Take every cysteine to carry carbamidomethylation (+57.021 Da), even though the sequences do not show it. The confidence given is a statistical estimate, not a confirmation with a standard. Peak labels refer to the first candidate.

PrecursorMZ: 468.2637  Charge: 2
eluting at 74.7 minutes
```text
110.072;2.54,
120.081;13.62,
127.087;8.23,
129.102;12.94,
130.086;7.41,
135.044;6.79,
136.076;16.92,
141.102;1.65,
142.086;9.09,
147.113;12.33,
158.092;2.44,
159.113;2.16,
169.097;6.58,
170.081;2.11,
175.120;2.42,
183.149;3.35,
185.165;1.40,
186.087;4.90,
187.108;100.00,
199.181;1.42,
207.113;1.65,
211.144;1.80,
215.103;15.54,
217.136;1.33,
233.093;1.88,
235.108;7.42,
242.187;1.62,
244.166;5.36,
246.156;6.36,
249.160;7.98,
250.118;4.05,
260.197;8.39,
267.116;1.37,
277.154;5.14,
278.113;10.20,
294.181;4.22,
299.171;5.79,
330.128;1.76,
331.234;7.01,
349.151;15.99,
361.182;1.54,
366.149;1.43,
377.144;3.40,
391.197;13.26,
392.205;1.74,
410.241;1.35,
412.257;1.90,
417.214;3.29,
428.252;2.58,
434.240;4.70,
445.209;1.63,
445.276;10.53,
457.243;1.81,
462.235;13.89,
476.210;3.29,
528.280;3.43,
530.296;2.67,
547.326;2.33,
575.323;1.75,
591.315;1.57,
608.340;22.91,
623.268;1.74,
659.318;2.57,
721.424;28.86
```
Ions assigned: y(1) = 147.113, y(2) = 260.197, y(3) = 331.234, y(4) = 445.276, y(5) = 608.340, y(6) = 721.424, b(2) = 215.103, y(1)-H2O = 129.102, y(1)-NH3 = 130.086, y(2)-H2O = 242.187, y(4)-NH3 = 428.252, y(5)-NH3 = 591.315, a(2) = 187.108, int(NA-CO) = 158.092, int(NA) = 186.087, int(LY-CO) = 249.160, int(YN-CO) = 250.118, int(LY) = 277.154, int(YN) = 278.113, int(NAL) = 299.171, int(YNA) = 349.151, int(LYN) = 391.197, int(LYNA) = 462.235, Imm-Y = 136.076
Likeliest peptide: DVLYNALK (99%)
Monoisotopic mass: 934.5124 Da
Matched intensity: 71%
Bonds covered: 6 of 7
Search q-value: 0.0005
Source protein: Glutamate--tRNA ligase (gltX, A0AAI8QFC2)
Location: 338-345
Protein's organism: Helicobacter cinaedi
Precursor neutral mass: 934.513 Da
Order taken from the database: D1-V2

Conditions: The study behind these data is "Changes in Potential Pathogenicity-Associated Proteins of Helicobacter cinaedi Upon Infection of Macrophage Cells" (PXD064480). The analysed material came from Helicobacter cinaedi CCUG 18818 = ATCC BAA-847. Recorded for this sample: strain: ATCC BAA-847. The peptides result from digestion with trypsin. Source instrument: Q Exactive HF.